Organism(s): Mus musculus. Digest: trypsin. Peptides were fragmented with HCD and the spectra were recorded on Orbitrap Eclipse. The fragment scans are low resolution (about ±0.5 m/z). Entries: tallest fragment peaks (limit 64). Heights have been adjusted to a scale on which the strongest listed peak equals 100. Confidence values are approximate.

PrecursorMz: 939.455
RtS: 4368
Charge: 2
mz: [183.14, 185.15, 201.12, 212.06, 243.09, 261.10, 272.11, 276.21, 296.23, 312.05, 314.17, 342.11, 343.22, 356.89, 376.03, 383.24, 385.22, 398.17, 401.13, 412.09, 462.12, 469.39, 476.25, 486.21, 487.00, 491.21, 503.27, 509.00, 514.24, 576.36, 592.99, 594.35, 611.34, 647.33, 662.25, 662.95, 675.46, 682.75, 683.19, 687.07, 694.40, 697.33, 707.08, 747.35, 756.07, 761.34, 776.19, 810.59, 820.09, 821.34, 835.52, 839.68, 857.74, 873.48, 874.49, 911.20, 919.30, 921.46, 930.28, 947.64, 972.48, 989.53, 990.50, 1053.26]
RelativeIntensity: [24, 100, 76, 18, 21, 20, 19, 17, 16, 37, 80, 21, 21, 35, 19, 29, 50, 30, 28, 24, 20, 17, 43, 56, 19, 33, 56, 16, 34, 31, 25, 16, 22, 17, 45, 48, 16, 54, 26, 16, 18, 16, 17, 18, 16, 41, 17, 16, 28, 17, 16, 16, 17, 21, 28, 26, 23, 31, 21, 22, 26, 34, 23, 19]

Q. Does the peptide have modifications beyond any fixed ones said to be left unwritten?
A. Negative.

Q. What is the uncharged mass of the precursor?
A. Applying (m/z − 1.00728) × 2 yields 1876.895 Da.

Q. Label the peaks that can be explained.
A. y2 = 276.21, y4 = 476.25, y6 = 662.25, y7 = 761.34, y8 = 874.49, y9 = 989.53, y12++ = 682.75, y13++ = 747.35, b2 = 185.15, b3 = 314.17, b4 = 385.22, b5 = 514.24, b6 = 611.34, y9-NH3 = 972.48, b3-H2O = 296.23, a5 or y9-H2O++ = 486.21, y9 isotope = 990.50

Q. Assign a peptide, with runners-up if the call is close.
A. ALEAEPYDDIVGETVEK (confident)